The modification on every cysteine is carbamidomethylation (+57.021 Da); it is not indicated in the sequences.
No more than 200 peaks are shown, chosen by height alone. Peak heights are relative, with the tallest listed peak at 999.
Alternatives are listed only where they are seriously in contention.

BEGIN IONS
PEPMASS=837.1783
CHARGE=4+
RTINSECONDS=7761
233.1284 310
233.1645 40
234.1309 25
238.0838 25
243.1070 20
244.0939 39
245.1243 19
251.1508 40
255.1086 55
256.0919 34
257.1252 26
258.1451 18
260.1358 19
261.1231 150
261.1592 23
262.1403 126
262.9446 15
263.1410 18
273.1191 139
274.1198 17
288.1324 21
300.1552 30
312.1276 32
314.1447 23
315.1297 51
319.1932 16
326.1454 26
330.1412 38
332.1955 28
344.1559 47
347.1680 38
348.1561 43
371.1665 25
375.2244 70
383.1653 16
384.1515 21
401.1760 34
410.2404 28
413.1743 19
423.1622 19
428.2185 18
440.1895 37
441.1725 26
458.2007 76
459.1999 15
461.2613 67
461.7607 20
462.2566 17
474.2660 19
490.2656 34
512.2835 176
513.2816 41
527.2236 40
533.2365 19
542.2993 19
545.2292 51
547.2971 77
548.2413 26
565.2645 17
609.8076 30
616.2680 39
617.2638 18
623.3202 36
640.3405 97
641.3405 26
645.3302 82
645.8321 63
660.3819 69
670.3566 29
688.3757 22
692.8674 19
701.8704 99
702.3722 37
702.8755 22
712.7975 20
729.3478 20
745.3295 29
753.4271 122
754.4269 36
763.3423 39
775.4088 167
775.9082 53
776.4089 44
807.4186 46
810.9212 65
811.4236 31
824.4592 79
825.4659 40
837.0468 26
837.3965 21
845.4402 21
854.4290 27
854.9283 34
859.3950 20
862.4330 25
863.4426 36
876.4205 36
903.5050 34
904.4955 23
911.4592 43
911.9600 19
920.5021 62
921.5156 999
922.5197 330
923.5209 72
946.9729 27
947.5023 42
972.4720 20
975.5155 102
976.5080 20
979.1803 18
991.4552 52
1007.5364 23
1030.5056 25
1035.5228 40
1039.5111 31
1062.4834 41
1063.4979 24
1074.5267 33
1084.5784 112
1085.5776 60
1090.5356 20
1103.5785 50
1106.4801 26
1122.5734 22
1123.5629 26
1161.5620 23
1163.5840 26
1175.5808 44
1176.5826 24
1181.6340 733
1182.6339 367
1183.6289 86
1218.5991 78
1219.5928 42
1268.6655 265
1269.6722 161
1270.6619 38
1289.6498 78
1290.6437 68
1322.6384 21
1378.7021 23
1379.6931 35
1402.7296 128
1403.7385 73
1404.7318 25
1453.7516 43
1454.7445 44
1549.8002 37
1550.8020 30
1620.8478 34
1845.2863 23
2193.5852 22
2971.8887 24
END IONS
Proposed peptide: KVFDRESIQDALFASGGAGQSPYPALQHIDK [99%]
Elemental formula: C149H229N41O47; Mass error: +1.5 ppm; Intensity explained: 80%; Bond coverage: 23 of 30; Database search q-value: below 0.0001; From protein: Uncharacterized protein (LtaPh_1015100, A0A640KAA9); Observed mass: 3344.684 Da
Ions assigned:
  921.5156 y_8
  1181.6340 y_10
  1182.6339 y_10 isotope
  922.5197 y_8 isotope
  233.1284 int PY-28
  1268.6655 y_11
  512.2835 y_4
  775.4088 b_6
  1269.6722 y_11 isotope
  261.1231 int PY
  273.1191 int GQS
  1402.7296 b_12
  262.1403 y_2
  753.4271 y_6
  1084.5784 y_9
  975.5155 b_8
  701.8704 b_12^2+
  640.3405 y_5
  1183.6289 y_10 2nd isotope
  645.3302 b_11^2+
  824.4592 y_7
  1218.5991 b_10
  1289.6498 b_11
  547.2971 int PALQH
  1403.7385 b_12 isotope
  923.5209 y_8 2nd isotope
  375.2244 y_3
  660.3819 int PALQHI
  1290.6437 b_11 isotope
  461.2613 y_8^2+
  810.9212 b_14^2+
  645.8321 b_11^2+ isotope
  1085.5776 y_9 isotope
  255.1086 int GQS-18
  315.1297 int QDA
  1103.5785 b_9
  344.1559 int AGQS
  1454.7445 y_13 isotope
  776.4089 b_6 isotope
  1453.7516 y_13
  348.1561 int SPY
  911.4592 b_17^2+
  1219.5928 b_10 isotope
  825.4659 y_7 isotope
  251.1508 int HI
  233.1645 int LF-28
  244.0939 int QD
  1549.8002 b_13
  702.3722 b_12^2+ isotope
  623.3202 y_5-17
  754.4269 y_6 isotope
  863.4426 y_17^2+
  1379.6931 y_12-17
  490.2656 b_4
  401.1760 int DRE
  854.9283 y_17-17^2+
  1620.8478 b_14
  903.5050 y_8-18
  1074.5267 b_21-17^2+
  811.4236 b_14^2+ isotope
  1039.5111 b_20^2+
  1550.8020 b_13 isotope
  609.8076 b_10^2+
  300.1552 int DAL
  670.3566 int PYPALQ
  332.1955 int ALF
  410.2404 int PALQ
  854.4290 b_15^2+
  946.9729 b_18^2+
  641.3405 y_5 isotope
  257.1252 int AGQ
  1404.7318 b_12 2nd isotope
  1030.5056 b_20-18^2+
  234.1309 int PY-28 isotope
  862.4330 b_7
  314.1447 int GAGQ
  261.1592 int LF
  904.4955 y_8-17
  1378.7021 y_12-18
  702.8755 b_12^2+ 2nd isotope
  1122.5734 b_22-18^2+
  845.4402 b_15-18^2+
  972.4720 y_19^2+
  461.7607 y_8^2+ isotope
  243.1070 int GGAG
  542.2993 int PYPAL
  911.9600 b_17^2+ isotope
  692.8674 b_12-18^2+
  263.1410 y_2 isotope
  274.1198 int GQS isotope
  383.1653 int DRE-18

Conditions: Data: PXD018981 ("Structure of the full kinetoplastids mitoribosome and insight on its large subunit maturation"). The study covers Leishmania tarentolae and Trypanosoma cruzi cruzi. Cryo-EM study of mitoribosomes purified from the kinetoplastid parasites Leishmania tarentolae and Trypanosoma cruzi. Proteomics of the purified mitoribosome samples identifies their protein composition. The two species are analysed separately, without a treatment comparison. Digestion of the proteins employed trypsin. The peptides were measured on Q Exactive.